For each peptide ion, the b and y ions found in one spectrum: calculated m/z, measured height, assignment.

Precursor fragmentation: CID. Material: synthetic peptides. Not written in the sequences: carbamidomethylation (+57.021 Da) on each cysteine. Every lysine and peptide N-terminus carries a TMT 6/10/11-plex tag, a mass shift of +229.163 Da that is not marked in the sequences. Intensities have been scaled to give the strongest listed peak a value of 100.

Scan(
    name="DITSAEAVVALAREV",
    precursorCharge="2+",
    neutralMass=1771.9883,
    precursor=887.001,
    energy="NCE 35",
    peak_list=[(345.197,79.0,"b1+"),(403.230,5.0,"y3+"),(428.766,2.0,"y8++"),(458.281,45.0,"b2+"),(474.267,13.0,"y4+"),(528.806,5.0,"y10++"),(559.329,37.0,"b3+"),(587.351,17.0,"y5+"),(607.841,1.0,"y12++"),(646.361,31.0,"b4+"),(658.388,44.0,"y6+"),(714.906,8.0,"y14++"),(717.398,39.0,"b5+"),(757.457,51.0,"y7+"),(763.941,68.0,"b13++"),(828.462,90.0,"b14++"),(846.441,91.0,"b6+"),(856.525,42.0,"y8+"),(917.478,100.0,"b7+"),(927.562,86.0,"y9+"),(1016.546,83.0,"b8+"),(1056.605,48.0,"y10+"),(1115.615,61.0,"b9+"),(1127.642,43.0,"y11+"),(1186.652,43.0,"b10+"),(1214.674,72.0,"y12+"),(1299.736,13.0,"b11+"),(1315.722,93.0,"y13+"),(1370.773,8.0,"b12+"),(1428.806,61.0,"y14+"),(1526.874,5.0,"b13+")]
)

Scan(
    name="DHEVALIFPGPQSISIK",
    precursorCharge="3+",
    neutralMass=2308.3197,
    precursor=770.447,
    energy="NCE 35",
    peak_list=[(306.153,1.0,"b3++"),(355.687,4.0,"b4++"),(376.276,7.0,"y1+"),(391.206,19.0,"b5++"),(447.748,41.0,"b6++"),(489.360,5.0,"y2+"),(501.313,4.0,"y7++"),(504.290,30.0,"b7++"),(576.392,21.0,"y3+"),(578.350,100.0,"y9++"),(626.350,5.0,"b9++"),(651.885,34.0,"y10++"),(654.861,5.0,"b10++"),(689.476,4.0,"y4+"),(708.427,3.0,"y11++"),(710.367,2.0,"b4+"),(776.508,3.0,"y5+"),(781.404,2.0,"b5+"),(810.933,6.0,"b13++"),(867.475,9.0,"b14++"),(894.488,6.0,"b6+"),(910.991,3.0,"b15++"),(967.533,6.0,"b16++"),(1001.619,7.0,"y7+"),(1007.572,18.0,"b7+"),(1058.641,5.0,"y8+"),(1154.641,36.0,"b8+"),(1155.693,52.0,"y9+"),(1302.762,7.0,"y10+"),(1308.715,1.0,"b10+")]
)

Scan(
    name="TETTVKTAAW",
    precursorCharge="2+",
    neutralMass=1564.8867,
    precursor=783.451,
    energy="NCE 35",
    peak_list=[(331.218,4.0,"b1+"),(460.260,10.0,"b2+"),(559.845,23.0,"b6++"),(561.308,5.0,"b3+"),(610.369,29.0,"b7++"),(618.345,2.0,"y9++"),(645.887,77.0,"b8++"),(662.356,6.0,"b4+"),(681.406,100.0,"b9++"),(761.424,31.0,"b5+"),(805.477,10.0,"y5+"),(904.545,5.0,"y6+"),(1005.593,6.0,"y7+"),(1106.641,12.0,"y8+"),(1118.682,2.0,"b6+"),(1235.683,6.0,"y9+")]
)

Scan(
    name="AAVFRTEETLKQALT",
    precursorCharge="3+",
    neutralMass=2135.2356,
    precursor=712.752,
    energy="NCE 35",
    peak_list=[(301.207,23.8,"b1+"),(372.244,28.6,"b2+"),(387.745,38.1,"b5++"),(438.269,9.5,"b6++"),(471.313,76.2,"b3+"),(502.790,38.1,"b7++"),(567.311,33.3,"b8++"),(617.835,19.1,"b9++"),(618.381,47.6,"b4+"),(631.364,4.8,"y9++"),(681.888,9.5,"y10++"),(759.938,9.5,"y11++"),(774.482,19.1,"b5+"),(789.503,33.3,"y5+"),(833.472,19.1,"y12++"),(853.006,28.6,"b11++"),(875.530,33.3,"b6+"),(883.006,19.1,"y13++"),(902.587,23.8,"y6+"),(917.035,38.1,"b12++"),(918.525,100.0,"y14++"),(952.554,42.9,"b13++"),(1003.635,52.4,"y7+"),(1004.573,33.3,"b7+"),(1009.096,9.5,"b14++"),(1132.677,33.3,"y8+"),(1133.615,28.6,"b8+"),(1261.720,9.5,"y9+"),(1347.747,9.5,"b10+"),(1362.768,14.3,"y10+")]
)

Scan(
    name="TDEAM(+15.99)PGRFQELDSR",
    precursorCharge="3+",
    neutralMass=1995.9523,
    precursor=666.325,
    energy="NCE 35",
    peak_list=[(245.635,1.9,"y4++"),(262.151,50.0,"y2+"),(446.245,9.3,"b2+"),(490.262,3.7,"y4+"),(575.287,5.6,"b3+"),(602.807,1.9,"y10++"),(711.843,3.7,"y12++"),(754.356,3.7,"b11++"),(776.365,7.4,"y13++"),(793.360,3.7,"b5+"),(810.898,1.9,"b12++"),(868.412,100.0,"b13++"),(911.928,1.9,"b14++")]
)

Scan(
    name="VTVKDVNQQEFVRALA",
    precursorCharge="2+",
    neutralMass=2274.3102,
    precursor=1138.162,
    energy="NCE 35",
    peak_list=[(329.239,2.0,"b1+"),(430.277,7.0,"y4+"),(529.346,5.0,"y5+"),(671.908,3.0,"b8++"),(676.414,12.0,"y6+"),(735.938,5.0,"b9++"),(800.459,12.0,"b10++"),(805.457,5.0,"y7+"),(873.989,20.0,"y13++"),(886.613,14.0,"b4+"),(923.523,12.0,"y14++"),(933.515,5.0,"y8+"),(974.047,27.0,"y15++"),(1001.640,100.0,"b5+"),(1037.096,21.0,"b14++"),(1061.574,8.0,"y9+"),(1093.639,35.0,"b15++"),(1100.708,7.0,"b6+"),(1175.617,11.0,"y10+"),(1214.751,8.0,"b7+"),(1274.685,69.0,"y11+"),(1342.809,5.0,"b8+"),(1389.712,17.0,"y12+"),(1470.868,5.0,"b9+"),(1599.911,8.0,"b10+"),(1746.979,11.0,"b11+"),(1846.038,6.0,"y14+"),(1947.086,11.0,"y15+")]
)

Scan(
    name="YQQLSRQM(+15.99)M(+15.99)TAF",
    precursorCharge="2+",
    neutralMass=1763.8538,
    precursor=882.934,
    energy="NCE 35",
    peak_list=[(393.234,13.3,"b1+"),(521.292,13.3,"b2+"),(567.317,6.7,"b7++"),(632.242,6.7,"y5+"),(640.835,6.7,"b8++"),(649.351,13.3,"b3+"),(714.352,13.3,"b9++"),(762.435,26.7,"b4+"),(764.876,40.0,"b10++"),(800.395,100.0,"b11++"),(849.467,13.3,"b5+"),(1003.434,13.3,"y8+"),(1005.568,20.0,"b6+"),(1116.518,13.3,"y9+"),(1133.626,6.7,"b7+"),(1244.576,6.7,"y10+")]
)

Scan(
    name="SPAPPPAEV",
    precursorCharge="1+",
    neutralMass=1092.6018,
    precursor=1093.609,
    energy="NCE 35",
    peak_list=[(317.202,1.0,"b1+"),(415.219,4.0,"y4+"),(485.292,24.0,"b3+"),(512.271,21.0,"y5+"),(582.345,4.0,"b4+"),(609.324,100.0,"y6+"),(679.398,1.0,"b5+"),(680.361,2.0,"y7+"),(777.414,14.0,"y8+"),(847.488,8.0,"b7+"),(976.530,29.0,"b8+")]
)

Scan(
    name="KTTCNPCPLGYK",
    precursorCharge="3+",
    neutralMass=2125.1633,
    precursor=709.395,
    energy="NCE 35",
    peak_list=[(344.742,1.0,"b2++"),(376.276,13.0,"y1+"),(395.265,2.0,"b3++"),(403.752,8.0,"y5++"),(475.281,7.0,"b4++"),(483.768,3.0,"y6++"),(532.294,58.0,"y7++"),(539.339,10.0,"y2+"),(580.829,15.0,"b6++"),(587.428,4.0,"b1+"),(589.315,7.0,"y8++"),(596.361,35.0,"y3+"),(660.844,100.0,"b7++"),(669.331,1.0,"y9++"),(688.476,9.0,"b2+"),(719.855,1.0,"y10++"),(765.912,22.0,"b9++"),(789.523,3.0,"b3+"),(794.423,11.0,"b10++"),(806.497,99.0,"y5+"),(875.955,6.0,"b11++"),(949.554,7.0,"b4+"),(966.528,7.0,"y6+"),(1063.597,38.0,"b5+"),(1177.624,2.0,"y8+"),(1320.680,5.0,"b7+")]
)

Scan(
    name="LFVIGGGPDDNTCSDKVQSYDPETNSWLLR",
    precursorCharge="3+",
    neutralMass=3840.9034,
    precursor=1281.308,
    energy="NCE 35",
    peak_list=[(490.323,7.0,"b2+"),(587.366,1.0,"y4+"),(589.391,9.0,"b3+"),(674.398,3.0,"y5+"),(702.475,9.0,"b4+"),(759.497,3.0,"b5+"),(816.518,3.0,"b6+"),(873.540,3.0,"b7+"),(889.489,7.0,"y7+"),(1033.049,19.0,"y15++"),(1068.046,2.0,"b16++"),(1085.619,10.0,"b9+"),(1090.563,1.0,"y16++"),(1115.584,89.0,"y9+"),(1117.580,13.0,"b17++"),(1134.079,3.0,"y17++"),(1181.609,3.0,"b18++"),(1200.646,14.0,"b10+"),(1214.094,1.0,"y18++"),(1230.611,5.0,"y10+"),(1264.618,1.0,"y19++"),(1306.657,4.0,"b20++"),(1314.689,1.0,"b11+"),(1321.640,10.0,"y20++"),(1364.170,100.0,"b21++"),(1379.153,11.0,"y21++"),(1393.675,1.0,"y11+"),(1477.218,4.0,"b23++"),(1480.707,4.0,"y12+"),(1485.193,3.0,"y23++"),(1513.704,3.0,"y24++"),(1527.742,6.0,"b24++"),(1542.214,5.0,"y25++"),(1570.725,16.0,"y26++"),(1575.767,2.0,"b13+"),(1608.765,4.0,"y13+"),(1627.267,9.0,"y27++"),(1628.279,3.0,"b26++"),(1676.801,2.0,"y28++"),(1707.834,2.0,"y14+"),(1721.319,1.0,"b27++"),(1750.335,7.0,"y29++"),(1777.826,11.0,"b15+"),(1834.403,6.0,"b29++")]
)

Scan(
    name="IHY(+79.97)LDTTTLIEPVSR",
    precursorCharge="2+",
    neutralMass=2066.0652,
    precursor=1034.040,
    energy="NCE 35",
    peak_list=[(343.254,18.0,"b1+"),(457.769,2.0,"y8++"),(458.272,62.0,"y4+"),(480.313,15.0,"b2+"),(558.817,2.0,"y10++"),(587.315,36.0,"y5+"),(616.330,1.0,"y11++"),(672.872,2.0,"y12++"),(684.344,2.0,"b9++"),(700.399,27.0,"y6+"),(723.343,16.0,"b3+"),(740.886,3.0,"b10++"),(794.387,3.0,"y13++"),(805.407,4.0,"b11++"),(813.483,21.0,"y7+"),(836.427,15.0,"b4+"),(853.934,6.0,"b12++"),(862.916,13.0,"y14++"),(903.468,5.0,"b13++"),(914.531,25.0,"y8+"),(946.984,7.0,"b14++"),(951.454,92.0,"b5+"),(1015.578,70.0,"y9+"),(1052.502,6.0,"b6+"),(1116.626,100.0,"y10+"),(1153.549,5.0,"b7+"),(1231.653,21.0,"y11+"),(1254.597,2.0,"b8+"),(1344.737,20.0,"y12+"),(1367.681,10.0,"b9+"),(1480.765,32.0,"b10+"),(1587.767,14.0,"y13+"),(1609.808,40.0,"b11+"),(1706.860,6.0,"b12+"),(1724.825,30.0,"y14+"),(1805.929,2.0,"b13+"),(1892.961,3.0,"b14+")]
)

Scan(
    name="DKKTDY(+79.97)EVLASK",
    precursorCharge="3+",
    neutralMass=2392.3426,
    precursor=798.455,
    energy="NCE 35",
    peak_list=[(345.197,8.0,"b1+"),(376.276,9.0,"y1+"),(463.308,8.0,"y2+"),(530.360,5.0,"b3++"),(534.345,13.0,"y3+"),(580.884,4.0,"b4++"),(617.302,1.0,"y8++"),(638.397,42.0,"b5++"),(647.429,12.0,"y4+"),(667.826,2.0,"y9++"),(702.455,4.0,"b2+"),(746.497,19.0,"y5+"),(759.912,100.0,"b6++"),(824.434,10.0,"b7++"),(846.455,3.0,"y10++"),(873.968,14.0,"b8++"),(875.540,6.0,"y6+"),(930.510,15.0,"b9++"),(966.028,7.0,"b10++"),(1009.544,3.0,"b11++"),(1025.084,16.0,"y11++"),(1059.713,2.0,"b3+"),(1118.570,29.0,"y7+"),(1233.597,1.0,"y8+"),(1275.788,1.0,"b5+"),(1334.644,2.0,"y9+")]
)

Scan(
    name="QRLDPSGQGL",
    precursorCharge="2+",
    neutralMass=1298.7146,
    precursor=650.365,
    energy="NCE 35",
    peak_list=[(317.182,1.0,"y3+"),(358.229,1.0,"b1+"),(374.203,1.0,"y4+"),(463.766,2.0,"b6++"),(492.277,3.0,"b7++"),(514.330,3.0,"b2+"),(556.307,18.0,"b8++"),(558.288,66.0,"y6+"),(584.817,11.0,"b9++"),(627.414,5.0,"b3+"),(742.441,100.0,"b4+"),(942.500,2.0,"y9+"),(983.547,2.0,"b7+")]
)